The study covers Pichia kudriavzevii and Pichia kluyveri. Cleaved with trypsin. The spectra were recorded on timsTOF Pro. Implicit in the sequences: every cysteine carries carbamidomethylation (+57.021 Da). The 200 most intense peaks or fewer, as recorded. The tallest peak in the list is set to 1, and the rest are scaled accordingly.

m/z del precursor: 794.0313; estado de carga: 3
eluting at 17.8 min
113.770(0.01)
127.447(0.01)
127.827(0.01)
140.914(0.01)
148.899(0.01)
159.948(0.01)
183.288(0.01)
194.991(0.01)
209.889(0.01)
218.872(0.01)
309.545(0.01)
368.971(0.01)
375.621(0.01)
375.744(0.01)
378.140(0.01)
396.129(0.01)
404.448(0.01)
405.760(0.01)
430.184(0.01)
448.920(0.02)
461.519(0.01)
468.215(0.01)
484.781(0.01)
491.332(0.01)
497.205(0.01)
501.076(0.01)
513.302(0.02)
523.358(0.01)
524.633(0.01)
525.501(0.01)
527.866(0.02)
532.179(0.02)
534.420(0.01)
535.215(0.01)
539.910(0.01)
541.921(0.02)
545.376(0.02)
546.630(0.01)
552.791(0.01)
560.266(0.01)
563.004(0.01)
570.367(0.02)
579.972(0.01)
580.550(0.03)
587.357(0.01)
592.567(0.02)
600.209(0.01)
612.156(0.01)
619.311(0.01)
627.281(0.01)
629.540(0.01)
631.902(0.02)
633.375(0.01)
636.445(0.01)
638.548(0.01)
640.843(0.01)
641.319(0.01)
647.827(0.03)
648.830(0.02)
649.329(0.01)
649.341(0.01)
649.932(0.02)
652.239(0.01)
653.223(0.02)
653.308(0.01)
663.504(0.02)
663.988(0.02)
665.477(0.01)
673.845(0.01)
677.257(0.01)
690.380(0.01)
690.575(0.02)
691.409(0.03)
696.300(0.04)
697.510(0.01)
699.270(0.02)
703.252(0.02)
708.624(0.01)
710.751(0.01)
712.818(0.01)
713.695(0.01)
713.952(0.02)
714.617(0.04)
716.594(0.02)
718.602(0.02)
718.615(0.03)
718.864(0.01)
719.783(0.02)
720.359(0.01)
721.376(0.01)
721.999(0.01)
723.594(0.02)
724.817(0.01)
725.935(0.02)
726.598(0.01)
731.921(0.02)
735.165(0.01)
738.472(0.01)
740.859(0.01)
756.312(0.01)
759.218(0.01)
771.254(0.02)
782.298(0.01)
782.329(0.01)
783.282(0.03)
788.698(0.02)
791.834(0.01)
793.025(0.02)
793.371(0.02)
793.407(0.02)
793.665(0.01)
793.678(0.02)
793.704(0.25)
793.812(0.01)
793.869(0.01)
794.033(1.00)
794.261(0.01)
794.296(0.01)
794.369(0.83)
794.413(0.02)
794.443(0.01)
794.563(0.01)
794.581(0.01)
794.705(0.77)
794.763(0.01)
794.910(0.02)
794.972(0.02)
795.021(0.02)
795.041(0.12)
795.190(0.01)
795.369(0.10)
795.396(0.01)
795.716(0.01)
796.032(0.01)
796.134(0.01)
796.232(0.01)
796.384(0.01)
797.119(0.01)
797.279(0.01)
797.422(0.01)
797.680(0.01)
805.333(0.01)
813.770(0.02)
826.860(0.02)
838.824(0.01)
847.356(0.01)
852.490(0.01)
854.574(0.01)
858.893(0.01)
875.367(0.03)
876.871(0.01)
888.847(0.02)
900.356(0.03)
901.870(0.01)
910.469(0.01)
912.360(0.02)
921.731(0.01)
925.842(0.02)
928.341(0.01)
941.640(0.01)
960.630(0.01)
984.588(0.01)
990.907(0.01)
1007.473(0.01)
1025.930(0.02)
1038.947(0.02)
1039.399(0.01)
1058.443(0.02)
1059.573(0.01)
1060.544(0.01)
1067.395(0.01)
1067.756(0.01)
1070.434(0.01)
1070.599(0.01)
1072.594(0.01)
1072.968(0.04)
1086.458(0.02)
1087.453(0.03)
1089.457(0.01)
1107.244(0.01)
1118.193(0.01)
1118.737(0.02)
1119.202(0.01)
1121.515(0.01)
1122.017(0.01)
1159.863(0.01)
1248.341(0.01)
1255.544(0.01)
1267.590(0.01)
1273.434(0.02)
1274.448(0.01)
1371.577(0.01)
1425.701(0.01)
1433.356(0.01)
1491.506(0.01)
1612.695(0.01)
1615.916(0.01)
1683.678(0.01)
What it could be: none found
Observed mass: 2379.072 Da